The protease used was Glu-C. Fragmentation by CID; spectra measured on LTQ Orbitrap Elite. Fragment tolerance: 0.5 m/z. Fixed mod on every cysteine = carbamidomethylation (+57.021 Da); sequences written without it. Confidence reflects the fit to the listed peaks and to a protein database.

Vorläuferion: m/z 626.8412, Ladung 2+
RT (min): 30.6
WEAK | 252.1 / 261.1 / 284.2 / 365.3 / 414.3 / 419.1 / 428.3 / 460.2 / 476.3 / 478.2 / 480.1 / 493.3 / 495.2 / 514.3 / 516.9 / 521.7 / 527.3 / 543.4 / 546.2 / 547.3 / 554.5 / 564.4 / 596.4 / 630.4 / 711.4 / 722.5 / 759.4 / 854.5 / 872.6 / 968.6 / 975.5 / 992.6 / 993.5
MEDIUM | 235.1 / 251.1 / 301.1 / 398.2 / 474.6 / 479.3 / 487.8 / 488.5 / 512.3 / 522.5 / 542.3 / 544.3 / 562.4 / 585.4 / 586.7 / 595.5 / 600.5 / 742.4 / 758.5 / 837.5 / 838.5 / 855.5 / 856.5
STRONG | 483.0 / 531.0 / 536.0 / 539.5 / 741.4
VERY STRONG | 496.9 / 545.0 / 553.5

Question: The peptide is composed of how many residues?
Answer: It contains 11 residues.

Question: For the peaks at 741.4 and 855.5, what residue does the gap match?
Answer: Gap 114.1: asparagine (N), residue mass 114.0.

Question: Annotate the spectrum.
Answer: 553.5 = b10++, 496.9 = b9++, 741.4 = b7, 855.5 = b8, 585.4 = a6, 542.3 = b5, 742.4 = b7 isotope, 837.5 = b8-H2O, 398.2 = y3, 856.5 = b8 isotope, 301.1 = b3, 512.3 = y4, 543.4 = b5 isotope, 992.6 = b9, 495.2 = y4-NH3, 711.4 = y6, 414.3 = b4, 261.1 = y2, 975.5 = b9-NH3, 284.2 = b3-NH3, 993.5 = b9 isotope

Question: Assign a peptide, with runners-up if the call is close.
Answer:
- SGRIQAKNHLE (99%)

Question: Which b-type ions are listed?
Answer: b3, b4, b5, b7, b8, b9 and b10.